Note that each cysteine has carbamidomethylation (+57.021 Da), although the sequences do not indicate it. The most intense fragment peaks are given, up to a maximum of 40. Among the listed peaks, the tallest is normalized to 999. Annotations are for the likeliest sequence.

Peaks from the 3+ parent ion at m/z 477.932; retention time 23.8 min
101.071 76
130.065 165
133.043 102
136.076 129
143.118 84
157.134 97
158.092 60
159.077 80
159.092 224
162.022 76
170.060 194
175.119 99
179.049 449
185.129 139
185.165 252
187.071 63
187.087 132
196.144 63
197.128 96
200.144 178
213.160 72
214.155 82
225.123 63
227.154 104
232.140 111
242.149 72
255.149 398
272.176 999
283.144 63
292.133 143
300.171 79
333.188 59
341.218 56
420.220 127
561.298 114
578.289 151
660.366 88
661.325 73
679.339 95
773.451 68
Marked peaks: 101.071 -> imm Q, 158.092 -> y1-NH3, 175.119 -> y1, 185.165 -> a2, 213.160 -> b2, 333.188 -> y3, 341.218 -> b3, 420.220 -> y4, 578.289 -> y6, 661.325 -> y7-H2O, 679.339 -> y7
ID: VIQLEGITGTSASR 0.99
Monoisotopic mass: 1430.7729 Da
Share of listed intensity explained: 19%
Bond coverage: 7 of 13
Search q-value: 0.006
Precursor neutral mass: 1430.774 Da
Order not fixed by the main ion series: V1-I2, L4-I7, G9-T10, A12-S13

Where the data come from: Peptides were generated by digestion with trypsin. Instrument = Q Exactive.